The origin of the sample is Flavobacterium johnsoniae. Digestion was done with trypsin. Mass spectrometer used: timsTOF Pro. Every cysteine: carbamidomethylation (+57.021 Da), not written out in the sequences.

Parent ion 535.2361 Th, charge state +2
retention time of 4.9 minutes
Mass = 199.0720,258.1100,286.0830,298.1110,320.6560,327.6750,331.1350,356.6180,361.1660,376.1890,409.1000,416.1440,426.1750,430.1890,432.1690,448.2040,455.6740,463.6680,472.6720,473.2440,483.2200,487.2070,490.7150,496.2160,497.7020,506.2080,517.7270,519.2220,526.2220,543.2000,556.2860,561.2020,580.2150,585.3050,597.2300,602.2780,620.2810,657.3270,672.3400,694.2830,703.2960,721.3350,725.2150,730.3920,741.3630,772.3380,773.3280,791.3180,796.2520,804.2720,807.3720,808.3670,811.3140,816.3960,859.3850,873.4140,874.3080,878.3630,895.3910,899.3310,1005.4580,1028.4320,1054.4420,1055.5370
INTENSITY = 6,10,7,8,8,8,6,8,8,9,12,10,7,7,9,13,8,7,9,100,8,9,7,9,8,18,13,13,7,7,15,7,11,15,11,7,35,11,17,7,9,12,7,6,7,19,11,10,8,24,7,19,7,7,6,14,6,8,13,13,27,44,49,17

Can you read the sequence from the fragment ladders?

The 2+ precursor at m/z 535.2361 corresponds to a neutral mass of 1068.458 Da.

y ladder as read from the C-terminus, with water plus a proton (19.018) as the base:
y ion 376.1890: +357.1712 = a stretch of undetermined residues
y ion 473.2440: +97.0550 = P
y ion 620.2810: +147.0370 = M(+15.99)
y ion 721.3350: +101.0540 = T
y ion 808.3670: +87.0320 = S
y ion 895.3910: +87.0240 = S
Step from the final y ion to the whole peptide (MH+): 174.07 = a mass that would fit S + S

b-ion series, N-terminus onward, starting at 1.007 (a proton):
b ion 597.2300: +596.2227 = a stretch of undetermined residues
b ion 694.2830: +97.0530 = P
From the final b ion to the whole peptide (MH+ minus water): 357.17 = a stretch of undetermined residues

Together the steps give [174.07 Da]SSTM(ox)P[357.1712 Da], with each open stretch written as its mass.

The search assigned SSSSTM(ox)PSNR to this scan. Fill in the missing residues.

SS weighs 174.064, for the gap of 174.07.
SNR weighs 357.176, for the gap of 357.1712.
Peptide mass: 1068.451 Da (calculated).

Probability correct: 99%
Annotation: 376.1890 is y3 +SNR; 473.2440 is y4 +P; 620.2810 is y5 +M(ox); 721.3350 is y6 +T; 361.1660 is y6++; 808.3670 is y7 +S; 895.3910 is y8 +S; 448.2040 is y8++; 597.2300 is b6; 694.2830 is b7 +P; 556.2860 is y5-CH4SO; 602.2780 is y5-H2O; 878.3630 is y8-NH3; 432.1690 is b5-H2O; 526.2220 is precursor-H2O++